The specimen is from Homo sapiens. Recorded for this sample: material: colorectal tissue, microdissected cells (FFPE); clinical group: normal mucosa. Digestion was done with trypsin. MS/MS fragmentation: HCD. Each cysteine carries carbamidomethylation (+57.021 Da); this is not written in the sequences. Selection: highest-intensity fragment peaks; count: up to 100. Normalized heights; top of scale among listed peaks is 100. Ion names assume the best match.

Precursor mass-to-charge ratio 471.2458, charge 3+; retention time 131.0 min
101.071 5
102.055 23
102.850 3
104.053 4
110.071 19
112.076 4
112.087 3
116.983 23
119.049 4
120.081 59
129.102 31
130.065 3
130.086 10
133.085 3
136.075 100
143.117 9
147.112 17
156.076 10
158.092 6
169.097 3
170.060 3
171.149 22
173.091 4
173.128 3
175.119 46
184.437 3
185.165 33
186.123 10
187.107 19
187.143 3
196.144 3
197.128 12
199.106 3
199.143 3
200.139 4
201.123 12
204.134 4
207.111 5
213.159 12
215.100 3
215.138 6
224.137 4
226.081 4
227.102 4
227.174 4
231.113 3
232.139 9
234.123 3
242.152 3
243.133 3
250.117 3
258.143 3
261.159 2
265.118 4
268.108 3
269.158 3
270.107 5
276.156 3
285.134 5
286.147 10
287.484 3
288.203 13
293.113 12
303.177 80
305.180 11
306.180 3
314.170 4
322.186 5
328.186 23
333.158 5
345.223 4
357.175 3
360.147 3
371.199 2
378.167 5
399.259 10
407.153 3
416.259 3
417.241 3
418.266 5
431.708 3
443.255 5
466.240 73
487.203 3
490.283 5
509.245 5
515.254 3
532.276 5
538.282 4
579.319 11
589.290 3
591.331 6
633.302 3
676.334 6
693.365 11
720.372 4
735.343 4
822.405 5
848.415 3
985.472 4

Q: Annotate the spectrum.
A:
y1: 175.12
y2: 232.14
y3: 303.18
y4: 466.24
y5: 579.32
y6: 693.37
y7: 822.41
y8: 985.47
b2: 213.16
b3: 328.19
y1-NH3: 158.09
y3-NH3: 286.15
y6-NH3: 676.33
a2: 185.17
int. VD-CO: 187.11
int. VD: 215.10
int. YE-CO: 265.12
int. YE: 293.11
int. VDV: 314.17
int. ENL: 357.18
int. DVY: 378.17
int. YEN: 407.15
immonium E: 102.06
immonium R-NH3: 112.09
immonium Y: 136.08

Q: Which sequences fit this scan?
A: IVDVYENLYAGR (prob. 0.99)

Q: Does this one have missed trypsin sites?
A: Missed cleavages: none.

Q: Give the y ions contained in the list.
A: y1, y2, y3, y4, y5, y6, y7 and y8.